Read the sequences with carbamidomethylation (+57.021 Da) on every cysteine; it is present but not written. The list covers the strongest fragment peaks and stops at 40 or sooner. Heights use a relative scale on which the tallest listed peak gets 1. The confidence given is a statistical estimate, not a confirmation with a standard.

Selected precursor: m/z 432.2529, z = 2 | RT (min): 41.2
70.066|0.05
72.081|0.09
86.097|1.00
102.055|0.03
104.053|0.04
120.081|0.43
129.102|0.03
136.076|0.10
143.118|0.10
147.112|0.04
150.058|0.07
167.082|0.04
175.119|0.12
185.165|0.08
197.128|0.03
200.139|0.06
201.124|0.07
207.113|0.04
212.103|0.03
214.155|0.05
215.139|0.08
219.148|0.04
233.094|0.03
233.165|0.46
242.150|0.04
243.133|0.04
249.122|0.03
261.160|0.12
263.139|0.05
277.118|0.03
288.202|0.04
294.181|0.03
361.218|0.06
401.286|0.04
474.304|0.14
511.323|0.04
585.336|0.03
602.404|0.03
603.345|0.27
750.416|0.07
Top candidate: LFELSVR
Confidence: very high
Modifications: none; Mass error: -0.0 ppm; Intensity explained: 74%; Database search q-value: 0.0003; Taxon: Psylliodes chrysocephalus; Observed mass: 862.491 Da; Stretches of unproven order: S5-V6
Explained peaks:
- immonium L/I, 86.097
- a2, 233.165
- immonium F, 120.081
- y5, 603.345
- y4, 474.304
- b2, 261.160
- y1, 175.119
- immonium V, 72.081
- internal EL-CO, 215.139
- y6, 750.416
- internal LS, 201.124
- y3, 361.218
- internal EL, 243.133
- internal FE, 277.118
- internal FE-CO, 249.122
- y5-H2O, 585.336
- immonium E, 102.055

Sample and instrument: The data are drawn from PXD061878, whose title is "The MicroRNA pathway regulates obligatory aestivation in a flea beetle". The sample comes from Psylliodes chrysocephalus. Experimental condition: material: whole body, adult females (pool of 4). Digestion was done with trypsin. Measured on Q Exactive (HCD).